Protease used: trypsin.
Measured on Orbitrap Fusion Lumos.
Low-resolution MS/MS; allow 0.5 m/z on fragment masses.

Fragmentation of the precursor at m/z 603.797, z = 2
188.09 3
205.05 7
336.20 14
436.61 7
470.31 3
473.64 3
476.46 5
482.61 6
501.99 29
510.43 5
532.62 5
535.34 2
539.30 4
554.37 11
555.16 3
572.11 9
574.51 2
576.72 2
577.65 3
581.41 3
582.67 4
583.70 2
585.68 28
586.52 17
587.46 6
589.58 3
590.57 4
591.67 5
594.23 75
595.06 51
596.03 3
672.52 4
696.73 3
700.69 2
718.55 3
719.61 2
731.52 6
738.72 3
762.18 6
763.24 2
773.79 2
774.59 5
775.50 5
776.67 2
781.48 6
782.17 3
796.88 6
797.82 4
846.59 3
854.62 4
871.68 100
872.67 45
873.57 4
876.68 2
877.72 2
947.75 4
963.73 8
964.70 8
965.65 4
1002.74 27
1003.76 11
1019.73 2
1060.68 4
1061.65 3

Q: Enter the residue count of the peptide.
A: Its length is 11 residues.

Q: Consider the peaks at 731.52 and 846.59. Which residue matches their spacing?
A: For a gap of 115.07, the match is aspartate (D), with residue mass 115.03.

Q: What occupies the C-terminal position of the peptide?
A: The residue is lysine (K).

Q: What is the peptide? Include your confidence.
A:
  GM[Oxidation]MPGIQDTLK - high

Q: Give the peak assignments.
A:
b3 336.20
y4 476.46
y9^2 501.99
b7 731.52
y7 774.59
b8 846.59
y8-17 854.62
y8 871.68
y8 isotope 872.67
y9 1002.74
y9 isotope 1003.76
b10 1060.68
b10 isotope 1061.65

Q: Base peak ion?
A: The ion y8 gives the peak at m/z 871.68; it corresponds to the last 8 residues (PGIQDTLK), charge 1+.

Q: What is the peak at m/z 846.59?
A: Peak m/z 846.59 -> b8: the first 8 residues (GMMPGIQD), charge 1+.

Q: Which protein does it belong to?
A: Ferredoxin--NADP reductase, chloroplastic (SELMODRAFT_179376, D8SFS1), residues 310 to 320; number of other genes with the same peptide: 1.